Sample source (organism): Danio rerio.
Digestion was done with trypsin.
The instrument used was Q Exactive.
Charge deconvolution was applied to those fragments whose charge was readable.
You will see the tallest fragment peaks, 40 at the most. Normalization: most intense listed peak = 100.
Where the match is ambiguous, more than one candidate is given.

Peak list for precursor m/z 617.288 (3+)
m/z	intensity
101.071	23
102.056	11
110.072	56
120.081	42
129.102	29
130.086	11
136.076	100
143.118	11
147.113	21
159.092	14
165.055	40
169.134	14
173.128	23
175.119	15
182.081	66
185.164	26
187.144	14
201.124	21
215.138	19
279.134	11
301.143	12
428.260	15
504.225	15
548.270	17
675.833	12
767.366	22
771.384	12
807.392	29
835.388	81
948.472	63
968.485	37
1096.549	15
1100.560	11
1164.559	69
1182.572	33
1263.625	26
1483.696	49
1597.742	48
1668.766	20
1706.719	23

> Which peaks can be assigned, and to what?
{"182.081": "y1", "504.225": "b4", "301.143": "b5²⁺", "835.388": "b7", "948.472": "b8", "548.270": "b9²⁺", "1182.572": "b10", "1483.696": "b13", "1597.742": "b14", "1668.766": "b15", "771.384": "b7-CH4SO", "1164.559": "b10-H2O", "1263.625": "b11-H2O", "675.833": "b12-H2O²⁺", "807.392": "a7", "102.056": "imm(E)", "110.072": "imm(H)", "120.081": "imm(F)", "136.076": "imm(Y)"}

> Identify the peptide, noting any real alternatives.
1) RM(ox)EAPPHIFSVSDNAY [confident, 98%]

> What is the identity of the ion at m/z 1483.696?
m/z 1483.696 represents b13, namely the first 13 residues (RMEAPPHIFSVSD), charge 1+.